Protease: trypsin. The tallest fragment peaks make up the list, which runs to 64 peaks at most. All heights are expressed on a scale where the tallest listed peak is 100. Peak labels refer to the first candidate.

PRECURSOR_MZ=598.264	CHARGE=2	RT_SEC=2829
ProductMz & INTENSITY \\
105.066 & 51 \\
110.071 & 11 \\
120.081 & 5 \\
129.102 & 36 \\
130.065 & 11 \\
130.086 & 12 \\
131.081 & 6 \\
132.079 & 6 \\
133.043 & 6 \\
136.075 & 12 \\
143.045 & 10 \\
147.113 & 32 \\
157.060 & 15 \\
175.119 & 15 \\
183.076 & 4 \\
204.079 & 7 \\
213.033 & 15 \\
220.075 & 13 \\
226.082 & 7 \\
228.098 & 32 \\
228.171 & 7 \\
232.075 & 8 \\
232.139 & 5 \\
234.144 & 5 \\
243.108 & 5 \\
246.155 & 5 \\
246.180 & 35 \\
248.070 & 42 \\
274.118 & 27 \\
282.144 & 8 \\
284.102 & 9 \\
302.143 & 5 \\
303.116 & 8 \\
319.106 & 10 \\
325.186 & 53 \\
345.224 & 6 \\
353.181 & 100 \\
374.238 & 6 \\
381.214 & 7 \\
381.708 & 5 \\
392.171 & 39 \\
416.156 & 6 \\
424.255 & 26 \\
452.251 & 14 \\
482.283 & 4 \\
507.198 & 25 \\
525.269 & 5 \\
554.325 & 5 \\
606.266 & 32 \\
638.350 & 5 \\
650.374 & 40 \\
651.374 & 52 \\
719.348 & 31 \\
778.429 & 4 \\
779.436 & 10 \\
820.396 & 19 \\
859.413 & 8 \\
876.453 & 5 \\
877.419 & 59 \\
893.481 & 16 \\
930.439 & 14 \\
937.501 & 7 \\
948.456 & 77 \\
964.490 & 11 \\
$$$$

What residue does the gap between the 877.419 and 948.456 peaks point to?
Gap 71.037: alanine (A), residue mass 71.037.

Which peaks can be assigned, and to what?
175.119	y1
232.139	y2
392.171	y3
507.198	y4
606.266	y5
719.348	y6
820.396	y7
877.419	y8
948.456	y9
248.070	b2
319.106	b3
859.413	y8-H2O
930.439	y9-H2O
220.075	a2
133.043	immonium C(cam)

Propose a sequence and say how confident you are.
SC[+57.0215]AGTLVDC[+57.0215]GR [99%]

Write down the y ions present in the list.
y1, y2, y3, y4, y5, y6, y7, y8 and y9.